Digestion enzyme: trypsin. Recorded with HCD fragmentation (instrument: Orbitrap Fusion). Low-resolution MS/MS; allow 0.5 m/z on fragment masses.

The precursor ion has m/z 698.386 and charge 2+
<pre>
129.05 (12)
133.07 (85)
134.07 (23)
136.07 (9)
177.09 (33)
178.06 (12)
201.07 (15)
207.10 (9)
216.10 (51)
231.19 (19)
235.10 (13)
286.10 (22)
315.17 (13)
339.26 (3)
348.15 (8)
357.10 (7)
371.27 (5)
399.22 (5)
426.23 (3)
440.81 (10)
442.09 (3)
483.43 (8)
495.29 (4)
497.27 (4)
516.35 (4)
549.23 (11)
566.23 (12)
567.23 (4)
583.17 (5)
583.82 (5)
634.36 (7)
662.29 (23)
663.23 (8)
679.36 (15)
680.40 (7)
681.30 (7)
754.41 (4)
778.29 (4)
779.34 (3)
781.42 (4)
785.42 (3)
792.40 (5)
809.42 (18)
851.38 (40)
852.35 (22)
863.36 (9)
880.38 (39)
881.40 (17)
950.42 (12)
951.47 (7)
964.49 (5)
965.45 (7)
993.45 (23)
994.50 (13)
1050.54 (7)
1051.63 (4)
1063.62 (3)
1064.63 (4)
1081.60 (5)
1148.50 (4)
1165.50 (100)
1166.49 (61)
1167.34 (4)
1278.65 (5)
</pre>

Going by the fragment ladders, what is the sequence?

The precursor, m/z 698.386 with charge state 2+, has neutral mass 1394.757 Da.

y series read C-terminus first; origin at water plus a proton (19.018):
y2 231.19: +212.17 = possibly D + P, or L/I + V
y 516.35: +285.16 = possibly E + R, or V + W
y 1081.60: +565.25 = a gap of unknown composition
From the final y ion to the whole peptide (MH+): 314.16 = possibly K/Q + W

In the b series, reading runs from the N-terminus and begins at a proton (1.007):
b2 216.10: +215.09 = possibly K/Q + S, or N + T
b3 315.17: +99.07 = V
b 549.23: +234.06 = a gap of unknown composition
b 662.29: +113.06 = L/I
b 809.42: +147.13 = F
b 880.38: +70.96 = A
b 993.45: +113.07 = L/I
b 1050.54: +57.09 = G
b 1165.50: +114.96 = D
b 1278.65: +113.15 = L/I
Step from the final b ion to the whole peptide (MH+ - H2O): 99.10 = V

So far the sequence reads [215.09 Da]V[234.06 Da]LFALGDLV, with masses in place of the unread parts. L = Leu or Ile.

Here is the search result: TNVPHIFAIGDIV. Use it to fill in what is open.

The gap of 215.09 is TN, calculated 215.091.
The gap of 234.06 is PH, calculated 234.112.
The peptide's calculated mass is 1394.756 Da.

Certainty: 99%
Labelled peaks: 231.19 (y2+), 516.35 (y5+), 1081.60 (y10+), 216.10 (b2+), 315.17 (b3+), 549.23 (b5+), 662.29 (b6+), 809.42 (b7+), 880.38 (b8+), 440.81 (b8++), 993.45 (b9+), 497.27 (b9++), 1050.54 (b10+), 1165.50 (b11+), 1278.65 (b12+), 1063.62 (y10-H2O+), 792.40 (b7-NH3+), 863.36 (b8-NH3+), 1148.50 (b11-NH3+), 634.36 (a6+), 781.42 (a7+), 965.45 (a9+), 663.23 (b6+ iso1), 881.40 (b8+ iso1), 994.50 (b9+ iso1), 1051.63 (b10+ iso1), 1166.49 (b11+ iso1)